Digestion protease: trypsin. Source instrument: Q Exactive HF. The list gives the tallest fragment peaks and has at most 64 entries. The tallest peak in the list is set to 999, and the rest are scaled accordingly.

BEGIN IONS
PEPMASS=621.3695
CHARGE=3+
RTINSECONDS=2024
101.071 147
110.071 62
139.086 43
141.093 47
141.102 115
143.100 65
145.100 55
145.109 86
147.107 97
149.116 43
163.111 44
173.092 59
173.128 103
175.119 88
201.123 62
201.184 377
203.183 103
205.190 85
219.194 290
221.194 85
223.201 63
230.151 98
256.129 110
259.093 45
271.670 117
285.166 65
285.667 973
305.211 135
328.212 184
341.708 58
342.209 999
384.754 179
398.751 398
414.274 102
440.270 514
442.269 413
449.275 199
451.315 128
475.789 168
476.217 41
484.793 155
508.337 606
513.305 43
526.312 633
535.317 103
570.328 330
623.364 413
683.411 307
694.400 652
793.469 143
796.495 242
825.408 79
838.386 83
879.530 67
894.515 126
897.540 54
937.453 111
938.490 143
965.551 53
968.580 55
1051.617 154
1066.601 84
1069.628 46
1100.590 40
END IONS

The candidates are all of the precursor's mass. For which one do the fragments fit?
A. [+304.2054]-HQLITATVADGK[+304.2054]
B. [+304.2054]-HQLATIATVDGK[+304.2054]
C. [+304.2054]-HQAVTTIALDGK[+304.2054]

A, i.e. [+304.2054]-HQLITATVADGK[+304.2054].

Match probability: 0.99
Annotated peaks:
101.071	imm. Q
110.071	imm. H
173.092	int TA
173.128	int TV-CO
201.123	int TV
285.667	b(2)^2
305.211	tag ion
342.209	b(3)^2
398.751	b(4)^2
414.274	a(1)
440.270	b(5)-H2O^2
442.269	b(1)
449.275	b(5)^2
451.315	y(1)
475.789	b(6)-H2O^2
484.793	b(6)^2
508.337	y(2)
526.312	b(7)-H2O^2
535.317	b(7)^2
570.328	b(2)
623.364	y(3)
683.411	b(3)
694.400	y(4)
793.469	y(5)
796.495	b(4)
879.530	b(5)-H2O
894.515	y(6)
897.540	b(5)
965.551	y(7)
968.580	b(6)
1051.617	b(7)-H2O
1066.601	y(8)
1069.628	b(7)